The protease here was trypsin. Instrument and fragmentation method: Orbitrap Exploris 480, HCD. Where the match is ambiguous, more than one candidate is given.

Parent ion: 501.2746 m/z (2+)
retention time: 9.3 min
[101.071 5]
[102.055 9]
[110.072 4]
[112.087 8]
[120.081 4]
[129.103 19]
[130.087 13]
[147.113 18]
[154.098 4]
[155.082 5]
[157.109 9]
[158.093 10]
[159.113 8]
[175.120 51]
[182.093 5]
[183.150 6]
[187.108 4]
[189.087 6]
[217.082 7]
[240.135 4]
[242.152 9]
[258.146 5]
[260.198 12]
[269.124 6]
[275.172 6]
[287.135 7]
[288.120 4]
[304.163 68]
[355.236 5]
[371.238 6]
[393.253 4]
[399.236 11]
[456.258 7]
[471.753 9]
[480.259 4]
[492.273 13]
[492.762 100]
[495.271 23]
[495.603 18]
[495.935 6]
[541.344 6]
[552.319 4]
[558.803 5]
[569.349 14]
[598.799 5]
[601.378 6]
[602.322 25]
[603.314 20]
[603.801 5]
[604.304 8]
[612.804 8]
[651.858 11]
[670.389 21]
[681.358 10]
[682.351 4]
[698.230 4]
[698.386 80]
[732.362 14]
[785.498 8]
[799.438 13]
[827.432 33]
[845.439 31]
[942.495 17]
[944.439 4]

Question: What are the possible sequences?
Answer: RLEGLEER (0.99)

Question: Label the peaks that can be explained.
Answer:
y1: 175.120
y2: 304.163
y5: 603.314
y6: 732.362
y7: 845.439
b3: 399.236
b4: 456.258
b5: 569.349
b6: 698.386
b7: 827.432
y1-H2O: 157.109
y1-NH3: 158.093
y2-NH3: 287.135
b5-NH3: 552.319
b6-NH3: 681.358
a3: 371.238
a6: 670.389
a7: 799.438
parent-H2O++: 492.273
parent-NH3++: 492.762
imm(E): 102.055
imm(R-NH3): 112.087